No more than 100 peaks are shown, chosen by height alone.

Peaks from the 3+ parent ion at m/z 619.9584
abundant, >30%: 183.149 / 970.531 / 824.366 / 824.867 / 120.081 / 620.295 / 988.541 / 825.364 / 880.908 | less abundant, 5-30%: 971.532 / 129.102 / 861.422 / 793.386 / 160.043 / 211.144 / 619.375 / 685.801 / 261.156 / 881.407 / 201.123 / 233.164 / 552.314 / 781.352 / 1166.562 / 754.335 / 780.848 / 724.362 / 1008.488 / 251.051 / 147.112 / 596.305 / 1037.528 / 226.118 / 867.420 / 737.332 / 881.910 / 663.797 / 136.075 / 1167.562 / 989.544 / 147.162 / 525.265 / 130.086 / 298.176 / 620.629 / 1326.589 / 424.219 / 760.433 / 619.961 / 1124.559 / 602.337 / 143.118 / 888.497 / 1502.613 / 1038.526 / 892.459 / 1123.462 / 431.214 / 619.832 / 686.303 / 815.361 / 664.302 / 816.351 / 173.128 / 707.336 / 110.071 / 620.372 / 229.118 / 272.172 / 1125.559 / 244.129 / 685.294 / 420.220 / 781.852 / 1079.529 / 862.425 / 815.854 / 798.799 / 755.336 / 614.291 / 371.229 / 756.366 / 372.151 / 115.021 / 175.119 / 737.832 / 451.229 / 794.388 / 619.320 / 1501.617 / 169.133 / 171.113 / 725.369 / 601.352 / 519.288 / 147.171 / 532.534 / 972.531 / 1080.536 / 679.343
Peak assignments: 147.112 = y1, 261.156 = y2, 424.219 = y3, 525.265 = y4, 596.305 = y5, 724.362 = y6, 861.422 = y7, 431.214 = y7 2+, 1008.488 = y8, 1079.529 = y9, 1166.562 = y10, 1326.589 = y11, 663.797 = y11 2+, 737.332 = y12 2+, 780.848 = y13 2+, 824.366 = y14 2+, 880.908 = y15 2+, 211.144 = b2, 298.176 = b3, 129.102 = y1-H2O, 130.086 = y1-NH3, 244.129 = y2-NH3, 707.336 = y6-NH3, 815.361 = y14-H2O 2+, 183.149 = a2, 619.961 = precursor 3+, 173.128 = LS-CO internal, 201.123 = LS internal, 110.071 = imm(H), 120.081 = imm(F), 136.075 = imm(Y), 664.302 = y11 2+ iso1, 725.369 = y6 iso1, 737.832 = y12 2+ iso1, 781.352 = y13 2+ iso1, 781.852 = y13 2+ iso2, 824.867 = y14 2+ iso1, 825.364 = y14 2+ iso2, 862.425 = y7 iso1, 881.407 = y15 2+ iso1, 881.910 = y15 2+ iso2, 1080.536 = y9 iso1, 1167.562 = y10 iso1
Candidate peptides:
1) PLSSFC[+57.0215]SAFHQATYNK: 0.99
Mods: carbamidomethylation on C6
Formula: C83H120N22O25S
Error: +1.0 ppm
Explained intensity: 53%
From protein: DNA (cytosine-5)-methyltransferase 3A (DNMT3A, Q9Y6K1)
Protein positions: 346-361
Taxon: Homo sapiens
Peptide ends: one end was not made by the enzyme

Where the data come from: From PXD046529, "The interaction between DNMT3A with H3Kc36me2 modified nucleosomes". The sample under study is from Homo sapiens. Cross-linking mass spectrometry of recombinant DNMT3A1 (residues 1-427) bound to H3Kc36me2-modified nucleosomes, to map the interfaces between the methyltransferase and the nucleosome. All runs come from one cross-linked complex and are repeat injections or replicates, with no condition groups. Conditions of this sample: material: recombinant DNMT3A1 (1-427) in complex with H3Kc36me2 nucleosomes; treatment: EDC/sulfo-NHS cross-linking; extract: gel bands above DNMT3A1 1-427, tryptic digest. Proteins were digested with trypsin. Spectrometer: Orbitrap Fusion Lumos.